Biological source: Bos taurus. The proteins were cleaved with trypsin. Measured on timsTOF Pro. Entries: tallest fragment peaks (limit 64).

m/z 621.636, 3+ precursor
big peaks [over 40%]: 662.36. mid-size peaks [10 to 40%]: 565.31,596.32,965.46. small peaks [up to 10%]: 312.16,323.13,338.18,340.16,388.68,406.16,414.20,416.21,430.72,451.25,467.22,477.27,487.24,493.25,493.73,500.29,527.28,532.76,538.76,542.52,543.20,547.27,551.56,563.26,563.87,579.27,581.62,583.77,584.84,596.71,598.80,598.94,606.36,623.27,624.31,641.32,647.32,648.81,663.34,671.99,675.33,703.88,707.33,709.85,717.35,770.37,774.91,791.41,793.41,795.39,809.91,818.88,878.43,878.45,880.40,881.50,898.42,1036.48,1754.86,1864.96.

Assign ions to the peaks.
338.18 y2
565.31 y4
662.36 y5
791.41 y6
878.43 y7
965.46 y8
547.27 y9²⁺
414.20 b4
527.28 b5
641.32 b6
770.37 b7
898.42 b8
430.72 y7-H2O²⁺
538.76 y9-NH3²⁺
624.31 b6-NH3
880.40 b8-H2O

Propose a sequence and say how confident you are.
AVDQLNEQSSEPNIYR
Estimated probability: 99%

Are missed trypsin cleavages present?
Zero.